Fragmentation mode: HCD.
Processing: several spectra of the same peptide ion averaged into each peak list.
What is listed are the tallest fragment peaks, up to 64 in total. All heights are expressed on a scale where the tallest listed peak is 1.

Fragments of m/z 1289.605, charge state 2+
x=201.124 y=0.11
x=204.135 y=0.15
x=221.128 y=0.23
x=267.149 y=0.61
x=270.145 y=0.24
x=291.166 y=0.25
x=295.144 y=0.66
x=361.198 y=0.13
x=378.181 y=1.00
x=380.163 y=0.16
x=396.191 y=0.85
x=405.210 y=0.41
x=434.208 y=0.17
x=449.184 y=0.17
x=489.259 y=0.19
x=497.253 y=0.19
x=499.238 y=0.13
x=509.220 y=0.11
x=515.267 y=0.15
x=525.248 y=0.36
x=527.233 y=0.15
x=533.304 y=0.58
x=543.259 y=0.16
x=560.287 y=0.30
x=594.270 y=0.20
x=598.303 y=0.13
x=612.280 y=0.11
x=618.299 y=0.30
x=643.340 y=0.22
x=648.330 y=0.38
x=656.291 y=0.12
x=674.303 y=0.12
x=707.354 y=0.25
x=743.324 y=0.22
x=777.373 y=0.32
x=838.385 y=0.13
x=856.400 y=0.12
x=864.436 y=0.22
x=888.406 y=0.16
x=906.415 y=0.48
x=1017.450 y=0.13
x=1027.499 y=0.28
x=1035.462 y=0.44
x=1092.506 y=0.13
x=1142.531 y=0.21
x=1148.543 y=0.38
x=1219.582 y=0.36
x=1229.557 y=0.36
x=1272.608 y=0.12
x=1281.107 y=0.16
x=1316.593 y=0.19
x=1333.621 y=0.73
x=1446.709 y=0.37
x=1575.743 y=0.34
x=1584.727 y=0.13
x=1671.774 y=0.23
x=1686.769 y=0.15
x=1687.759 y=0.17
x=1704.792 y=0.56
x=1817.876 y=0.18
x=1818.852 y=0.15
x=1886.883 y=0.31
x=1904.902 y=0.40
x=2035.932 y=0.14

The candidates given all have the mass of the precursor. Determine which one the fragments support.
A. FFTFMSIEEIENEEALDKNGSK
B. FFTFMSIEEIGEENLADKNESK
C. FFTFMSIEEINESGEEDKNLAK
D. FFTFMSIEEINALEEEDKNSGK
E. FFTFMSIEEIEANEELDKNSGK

Answer: D
Matching the b and y ions to the spectrum gives 16 for A, 12 for B, 13 for C, 22 for D and 17 for E.

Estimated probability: 0.99
Ions assigned: SI internal at 201.124 | y2 at 204.135 | a2 at 267.149 | y3 at 291.166 | b2 at 295.144 | b3-H2O at 378.181 | TFM internal at 380.163 | b3 at 396.191 | y4 at 405.210 | a4 at 515.267 | b4-H2O at 525.248 | FTFM internal at 527.233 | y5 at 533.304 | b4 at 543.259 | y6 at 648.330 | b5-H2O at 656.291 | b5 at 674.303 | b6-H2O at 743.324 | y7 at 777.373 | b7-H2O at 856.400 | y8-H2O at 888.406 | y8 at 906.415 | y9-H2O at 1017.450 | y9 at 1035.462 | y20++ at 1142.531 | y10 at 1148.543 | y11 at 1219.582 | y12-NH3 at 1316.593 | y12 at 1333.621 | y13 at 1446.709 | y14 at 1575.743 | y15-H2O at 1686.769 | y15-NH3 at 1687.759 | y15 at 1704.792 | y16 at 1817.876 | y16 isotope at 1818.852 | y17-H2O at 1886.883 | y17 at 1904.902 | y18 at 2035.932